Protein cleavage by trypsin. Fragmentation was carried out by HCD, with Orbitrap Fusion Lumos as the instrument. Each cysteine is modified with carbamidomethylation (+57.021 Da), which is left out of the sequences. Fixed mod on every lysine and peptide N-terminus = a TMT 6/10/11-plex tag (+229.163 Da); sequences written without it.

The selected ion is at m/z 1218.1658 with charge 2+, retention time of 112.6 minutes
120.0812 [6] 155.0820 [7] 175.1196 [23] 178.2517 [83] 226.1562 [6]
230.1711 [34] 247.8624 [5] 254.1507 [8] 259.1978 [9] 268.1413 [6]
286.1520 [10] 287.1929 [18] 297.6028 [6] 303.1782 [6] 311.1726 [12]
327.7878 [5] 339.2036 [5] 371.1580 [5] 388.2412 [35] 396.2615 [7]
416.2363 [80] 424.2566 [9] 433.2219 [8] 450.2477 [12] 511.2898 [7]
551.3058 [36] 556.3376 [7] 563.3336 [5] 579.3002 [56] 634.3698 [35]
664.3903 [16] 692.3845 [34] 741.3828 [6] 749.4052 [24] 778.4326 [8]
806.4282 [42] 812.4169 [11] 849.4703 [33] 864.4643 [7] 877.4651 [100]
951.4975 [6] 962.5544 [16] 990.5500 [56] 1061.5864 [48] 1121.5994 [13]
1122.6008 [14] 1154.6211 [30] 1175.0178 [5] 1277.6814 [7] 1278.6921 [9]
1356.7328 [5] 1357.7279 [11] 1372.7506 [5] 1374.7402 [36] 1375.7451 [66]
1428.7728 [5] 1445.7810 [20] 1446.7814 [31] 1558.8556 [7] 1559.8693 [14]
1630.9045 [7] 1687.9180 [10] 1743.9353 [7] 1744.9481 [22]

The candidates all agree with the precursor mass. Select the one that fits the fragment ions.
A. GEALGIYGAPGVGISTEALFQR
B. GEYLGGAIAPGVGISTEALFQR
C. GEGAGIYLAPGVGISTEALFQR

Answer B: GEYLGGAIAPGVGISTEALFQR.

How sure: high, 99%
Fragment assignments:
- F immonium, 120.0812
- int(PG), 155.0820
- y(1), 175.1196
- cleaved tag, 230.1711
- int(PGV), 254.1507
- a(1), 259.1978
- y(2)-NH3, 286.1520
- b(1), 287.1929
- y(2), 303.1782
- int(PGVG), 311.1726
- int(IAPG), 339.2036
- a(2), 388.2412
- b(2), 416.2363
- int(PGVGI), 424.2566
- y(3)-NH3, 433.2219
- y(3), 450.2477
- int(PGVGIS), 511.2898
- a(3), 551.3058
- y(4), 563.3336
- b(3), 579.3002
- y(5), 634.3698
- a(4), 664.3903
- b(4), 692.3845
- b(5), 749.4052
- a(6), 778.4326
- b(6), 806.4282
- a(7), 849.4703
- y(7), 864.4643
- b(7), 877.4651
- y(8), 951.4975
- a(8), 962.5544
- b(8), 990.5500
- b(9), 1061.5864
- y(10), 1121.5994
- y(10)+i, 1122.6008
- y(12), 1277.6814
- y(12)+i, 1278.6921
- y(13)-H2O, 1356.7328
- y(13)-NH3, 1357.7279
- y(13), 1374.7402
- y(14), 1445.7810
- y(14)+i, 1446.7814
- y(15), 1558.8556
- y(18), 1743.9353